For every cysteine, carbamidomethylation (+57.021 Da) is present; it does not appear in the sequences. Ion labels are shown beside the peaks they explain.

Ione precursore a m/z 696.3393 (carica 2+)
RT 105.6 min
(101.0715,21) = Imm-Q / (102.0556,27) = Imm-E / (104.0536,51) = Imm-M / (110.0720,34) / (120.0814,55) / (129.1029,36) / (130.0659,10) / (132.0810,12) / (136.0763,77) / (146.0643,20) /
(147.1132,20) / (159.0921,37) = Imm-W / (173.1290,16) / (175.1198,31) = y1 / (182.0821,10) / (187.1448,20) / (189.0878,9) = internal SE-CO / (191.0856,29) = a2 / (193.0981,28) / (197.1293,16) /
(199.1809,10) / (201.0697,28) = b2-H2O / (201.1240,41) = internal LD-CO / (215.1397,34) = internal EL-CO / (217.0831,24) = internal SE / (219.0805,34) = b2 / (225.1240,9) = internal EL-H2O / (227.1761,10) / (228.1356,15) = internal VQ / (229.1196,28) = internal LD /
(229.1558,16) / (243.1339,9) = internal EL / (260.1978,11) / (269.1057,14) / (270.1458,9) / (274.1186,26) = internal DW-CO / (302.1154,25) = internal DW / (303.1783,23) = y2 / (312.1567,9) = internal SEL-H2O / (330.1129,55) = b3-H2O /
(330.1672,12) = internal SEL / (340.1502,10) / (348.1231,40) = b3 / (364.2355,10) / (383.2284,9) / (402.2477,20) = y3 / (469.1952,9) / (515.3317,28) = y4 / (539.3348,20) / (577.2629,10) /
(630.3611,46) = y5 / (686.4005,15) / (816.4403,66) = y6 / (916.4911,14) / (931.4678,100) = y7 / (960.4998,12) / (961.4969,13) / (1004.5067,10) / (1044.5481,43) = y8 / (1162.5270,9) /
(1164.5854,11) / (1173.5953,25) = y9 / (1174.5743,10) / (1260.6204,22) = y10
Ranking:
1. MSELDWDLVQR - 99%
Modifications: none; Intensity explained: 62%; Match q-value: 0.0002; Protein: Peroxisomal multifunctional enzyme type 2 (NEMVEDRAFT_v1g217427, A7STV7); Protein's organism: Nematostella vectensis

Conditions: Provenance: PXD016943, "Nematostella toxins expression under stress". Sample origin: Nematostella vectensis. Sample conditions: material: whole polyps (3 females pooled); strain: North Carolina population; treatment: control (20 °C, normal conditions). Enzyme: trypsin. Recorded with HCD fragmentation (instrument: Q Exactive).